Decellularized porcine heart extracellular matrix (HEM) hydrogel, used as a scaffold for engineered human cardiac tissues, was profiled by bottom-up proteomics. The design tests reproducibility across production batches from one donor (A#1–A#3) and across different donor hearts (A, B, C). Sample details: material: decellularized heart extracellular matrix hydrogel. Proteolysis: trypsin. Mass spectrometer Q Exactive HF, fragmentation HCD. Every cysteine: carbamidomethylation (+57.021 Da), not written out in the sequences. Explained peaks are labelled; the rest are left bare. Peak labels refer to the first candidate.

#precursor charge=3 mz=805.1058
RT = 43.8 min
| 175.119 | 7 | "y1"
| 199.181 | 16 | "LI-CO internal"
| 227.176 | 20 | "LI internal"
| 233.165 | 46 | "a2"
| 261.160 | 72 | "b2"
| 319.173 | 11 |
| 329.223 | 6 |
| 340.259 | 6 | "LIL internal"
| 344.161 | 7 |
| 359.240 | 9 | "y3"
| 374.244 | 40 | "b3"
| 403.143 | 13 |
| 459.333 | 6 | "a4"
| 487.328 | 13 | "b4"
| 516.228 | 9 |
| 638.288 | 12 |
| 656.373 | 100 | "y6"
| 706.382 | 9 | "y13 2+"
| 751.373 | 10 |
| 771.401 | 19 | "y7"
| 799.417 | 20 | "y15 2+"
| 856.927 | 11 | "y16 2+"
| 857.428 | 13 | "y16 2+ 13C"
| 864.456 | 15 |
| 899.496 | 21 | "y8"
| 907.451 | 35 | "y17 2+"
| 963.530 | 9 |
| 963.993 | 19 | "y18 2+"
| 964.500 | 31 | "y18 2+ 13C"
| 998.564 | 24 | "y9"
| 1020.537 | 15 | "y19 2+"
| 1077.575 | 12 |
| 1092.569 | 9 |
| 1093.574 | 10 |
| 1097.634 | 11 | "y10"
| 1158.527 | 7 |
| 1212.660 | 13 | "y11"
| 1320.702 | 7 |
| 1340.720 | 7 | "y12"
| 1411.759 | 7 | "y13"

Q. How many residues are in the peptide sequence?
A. The peptide is 22 residues long.

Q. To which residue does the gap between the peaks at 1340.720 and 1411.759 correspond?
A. With a residue mass of 71.037, alanine (A) matches the gap of 71.039.

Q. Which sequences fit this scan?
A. FLILITDGEAQDVVKDPAEALR (confidence 0.99)